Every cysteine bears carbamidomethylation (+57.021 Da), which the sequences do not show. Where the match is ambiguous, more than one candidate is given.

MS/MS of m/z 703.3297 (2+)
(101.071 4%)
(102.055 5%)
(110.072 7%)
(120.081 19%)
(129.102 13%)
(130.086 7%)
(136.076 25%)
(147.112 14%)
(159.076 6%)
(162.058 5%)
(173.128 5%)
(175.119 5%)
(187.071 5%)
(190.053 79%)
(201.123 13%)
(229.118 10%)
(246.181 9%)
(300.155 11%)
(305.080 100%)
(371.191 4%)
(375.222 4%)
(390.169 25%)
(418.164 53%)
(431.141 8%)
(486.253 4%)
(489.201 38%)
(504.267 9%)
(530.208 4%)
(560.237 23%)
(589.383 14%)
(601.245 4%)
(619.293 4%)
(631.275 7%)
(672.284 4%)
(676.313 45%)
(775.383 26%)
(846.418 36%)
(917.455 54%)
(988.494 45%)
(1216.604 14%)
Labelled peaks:
b2: 305.080
b1: 190.053
y9: 917.455
b3: 418.164
y10: 988.494
y6: 676.313
b4: 489.201
y8: 846.418
y7: 775.383
a3: 390.169
b5: 560.237
y1: 147.112
y12: 1216.604
int(DL-CO): 201.123
y1-H2O: 129.102
int(DLA): 300.155
int(DL): 229.118
y4: 504.267
y2: 246.181
int(GDEE): 431.141
y1-NH3: 130.086
b6: 631.275
Imm-E: 102.055
a1: 162.058
y5: 619.293
y3: 375.222
y4-H2O: 486.253
int(DLAA): 371.191
Plausible peptides:
1) [+42.0106]-M[+15.9949]DLAAAVGDEEVK (0.99)
Formula: C58H96N14O24S
Share of listed intensity explained: 87%
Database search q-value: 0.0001
Protein match: Uncharacterized protein wu:fb18f06 isoform X1 (wu:fb18f06, A0A8N7URI5)
Order taken from the database: none

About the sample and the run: The sample was sourced from Danio rerio. 25 larval heads lysed in LYSE buffer with beads and sonication; iST kit (PreOmics) digestion; C18 nano-LC (Ultimate 3000 RSLCnano) on Q Exactive, HCD; MaxQuant label-free quantification. Sample conditions: material: larval heads. Peptides were produced with trypsin as the protease. For these measurements the instrument was Q Exactive. These are deconvoluted peaks, so an ion of higher charge, the precursor included, can appear at its 1+ m/z.